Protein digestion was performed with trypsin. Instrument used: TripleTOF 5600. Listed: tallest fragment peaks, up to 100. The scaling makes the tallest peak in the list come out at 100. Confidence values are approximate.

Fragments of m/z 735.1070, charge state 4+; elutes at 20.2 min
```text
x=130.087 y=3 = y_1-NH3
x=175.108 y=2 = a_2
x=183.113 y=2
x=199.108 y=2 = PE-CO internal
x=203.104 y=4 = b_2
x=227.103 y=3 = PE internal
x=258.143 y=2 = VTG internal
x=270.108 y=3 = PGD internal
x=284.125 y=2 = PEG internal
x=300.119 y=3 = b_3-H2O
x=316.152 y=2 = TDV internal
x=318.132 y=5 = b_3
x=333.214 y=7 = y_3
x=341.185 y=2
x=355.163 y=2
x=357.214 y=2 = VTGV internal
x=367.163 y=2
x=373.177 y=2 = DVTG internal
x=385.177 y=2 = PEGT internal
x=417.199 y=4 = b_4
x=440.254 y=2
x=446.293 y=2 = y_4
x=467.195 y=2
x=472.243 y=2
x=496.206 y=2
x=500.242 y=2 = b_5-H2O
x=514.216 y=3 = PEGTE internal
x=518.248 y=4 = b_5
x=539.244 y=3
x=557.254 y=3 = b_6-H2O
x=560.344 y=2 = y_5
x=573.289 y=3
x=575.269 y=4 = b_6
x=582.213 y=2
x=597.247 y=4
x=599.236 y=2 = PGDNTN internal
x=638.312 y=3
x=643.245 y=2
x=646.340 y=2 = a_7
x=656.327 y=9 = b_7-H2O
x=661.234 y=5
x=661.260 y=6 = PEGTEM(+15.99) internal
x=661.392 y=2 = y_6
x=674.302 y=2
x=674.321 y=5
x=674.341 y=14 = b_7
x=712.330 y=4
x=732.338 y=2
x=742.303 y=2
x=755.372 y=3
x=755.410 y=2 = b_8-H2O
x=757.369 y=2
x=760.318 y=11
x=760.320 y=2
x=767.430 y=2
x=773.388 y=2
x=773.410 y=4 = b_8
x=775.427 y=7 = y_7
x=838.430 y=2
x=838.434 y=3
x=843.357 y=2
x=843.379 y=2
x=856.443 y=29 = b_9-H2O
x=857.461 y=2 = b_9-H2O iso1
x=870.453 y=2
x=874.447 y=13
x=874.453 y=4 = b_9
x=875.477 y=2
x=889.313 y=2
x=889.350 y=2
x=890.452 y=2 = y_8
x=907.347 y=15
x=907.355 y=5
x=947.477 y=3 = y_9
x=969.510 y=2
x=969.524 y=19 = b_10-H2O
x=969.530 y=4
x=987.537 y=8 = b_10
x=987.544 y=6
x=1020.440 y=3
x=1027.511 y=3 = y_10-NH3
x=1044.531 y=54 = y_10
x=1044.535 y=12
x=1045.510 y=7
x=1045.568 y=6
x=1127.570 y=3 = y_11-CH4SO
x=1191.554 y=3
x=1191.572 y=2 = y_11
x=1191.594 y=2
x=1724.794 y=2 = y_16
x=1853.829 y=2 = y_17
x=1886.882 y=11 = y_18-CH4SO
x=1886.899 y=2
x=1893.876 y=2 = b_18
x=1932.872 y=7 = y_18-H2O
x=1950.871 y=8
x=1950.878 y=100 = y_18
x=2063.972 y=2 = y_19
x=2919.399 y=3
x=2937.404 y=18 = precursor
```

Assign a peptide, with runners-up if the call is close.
{"TTDVTGVVTLPEGTEM(+15.99)VM(+15.99)PGDNTNISVK": "confident"}

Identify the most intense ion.
Ion: y_18. m/z: 1950.878. Corresponds to the last 18 residues (PEGTEMVMPGDNTNISVK), charge 1+.